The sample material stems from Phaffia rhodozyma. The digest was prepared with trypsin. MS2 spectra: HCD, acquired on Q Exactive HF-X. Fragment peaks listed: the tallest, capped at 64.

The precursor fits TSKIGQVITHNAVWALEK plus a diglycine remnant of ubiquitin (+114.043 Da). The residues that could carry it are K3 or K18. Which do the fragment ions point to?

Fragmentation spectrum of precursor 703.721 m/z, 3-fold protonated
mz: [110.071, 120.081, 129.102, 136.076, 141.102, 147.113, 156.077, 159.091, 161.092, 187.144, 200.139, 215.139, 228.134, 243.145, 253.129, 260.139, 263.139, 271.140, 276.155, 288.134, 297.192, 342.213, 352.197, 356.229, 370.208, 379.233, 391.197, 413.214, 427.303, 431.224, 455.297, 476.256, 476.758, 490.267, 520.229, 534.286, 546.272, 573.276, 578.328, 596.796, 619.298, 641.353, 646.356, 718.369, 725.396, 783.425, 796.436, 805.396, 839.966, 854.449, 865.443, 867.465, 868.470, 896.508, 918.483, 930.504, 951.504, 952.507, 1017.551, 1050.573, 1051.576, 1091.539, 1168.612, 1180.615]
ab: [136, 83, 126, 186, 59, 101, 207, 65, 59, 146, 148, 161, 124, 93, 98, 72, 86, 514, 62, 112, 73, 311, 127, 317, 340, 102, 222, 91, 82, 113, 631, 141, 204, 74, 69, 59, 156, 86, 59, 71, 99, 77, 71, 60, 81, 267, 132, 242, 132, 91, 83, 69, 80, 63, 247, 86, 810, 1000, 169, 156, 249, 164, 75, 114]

K3 is the site: TSK[GG]IGQVITHNAVWALEK. The ion evidence from b(3) at 431.224, y(14)++ at 783.425 and y(15)++ at 839.966 matches a modified K3 and not a modification on K18.

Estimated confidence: 99%
Annotated peaks: [(147.113, "y(1)"), (276.155, "y(2)"), (646.356, "y(5)"), (930.504, "y(8)"), (534.286, "y(9)++"), (1168.612, "y(10)"), (641.353, "y(11)++"), (783.425, "y(14)++"), (839.966, "y(15)++"), (431.224, "b(3)"), (129.102, "y(1)-H2O"), (413.214, "b(3)-H2O"), (161.092, "a(2)"), (352.197, "int. ITH"), (110.071, "immonium H"), (159.091, "immonium W")]
Probable second peptide in the scan: NLYVISVVGC[Carbamidomethyl]GAR, 2+, precursor 704.37. Ions: b(2) 228.134, b(3) 391.197, b(4) 490.267, y(5) 520.229, y(6) 619.298, y(7) 718.369, y(8) 805.396, y(9) 918.483, y(10) 1017.551, y(11) 1180.615